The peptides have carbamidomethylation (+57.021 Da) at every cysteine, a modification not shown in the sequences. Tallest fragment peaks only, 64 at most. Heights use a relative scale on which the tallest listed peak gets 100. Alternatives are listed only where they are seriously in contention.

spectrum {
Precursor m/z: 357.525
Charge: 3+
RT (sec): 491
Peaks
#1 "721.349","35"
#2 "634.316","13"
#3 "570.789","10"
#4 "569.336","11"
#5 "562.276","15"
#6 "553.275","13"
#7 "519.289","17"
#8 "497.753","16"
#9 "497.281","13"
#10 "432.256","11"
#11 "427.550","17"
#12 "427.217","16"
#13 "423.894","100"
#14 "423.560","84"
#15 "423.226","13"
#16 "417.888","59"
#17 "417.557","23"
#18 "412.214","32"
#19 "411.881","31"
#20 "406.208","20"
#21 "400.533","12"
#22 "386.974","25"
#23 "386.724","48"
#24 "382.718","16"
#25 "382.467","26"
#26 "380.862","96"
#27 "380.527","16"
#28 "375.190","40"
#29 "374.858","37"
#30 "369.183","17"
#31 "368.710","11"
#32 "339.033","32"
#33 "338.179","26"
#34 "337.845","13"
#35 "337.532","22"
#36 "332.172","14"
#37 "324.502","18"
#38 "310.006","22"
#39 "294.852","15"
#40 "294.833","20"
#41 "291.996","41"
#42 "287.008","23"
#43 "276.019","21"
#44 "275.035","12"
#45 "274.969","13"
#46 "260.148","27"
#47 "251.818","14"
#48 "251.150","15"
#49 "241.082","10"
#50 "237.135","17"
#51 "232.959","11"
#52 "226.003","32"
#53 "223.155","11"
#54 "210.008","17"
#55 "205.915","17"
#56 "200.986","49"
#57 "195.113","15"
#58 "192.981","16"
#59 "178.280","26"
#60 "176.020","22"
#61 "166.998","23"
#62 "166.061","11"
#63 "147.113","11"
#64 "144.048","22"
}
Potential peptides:
* VHLSDSERK (high)
Mods: none
Calculated mass: 1069.5516 Da
Share of listed intensity explained: 10%
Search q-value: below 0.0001
Source protein: Syndecan-2 (SDC2, P34741)
Position in protein: 112-120
Taxon: Homo sapiens
Measured neutral mass: 1069.553 Da
Order not fixed by the main ion series: E7-R8
Explained peaks:
147.113: y1
237.135: b2
260.148: y4++
324.502: y8+++
432.256: y3
519.289: y4
634.316: y5
721.349: y6

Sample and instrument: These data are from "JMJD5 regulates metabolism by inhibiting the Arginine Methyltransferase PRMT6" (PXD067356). Species listed for the study: Homo sapiens and Mus musculus. For digestion, trypsin was used. The mass spectrometer used was Orbitrap Fusion Lumos, with HCD as the fragmentation method.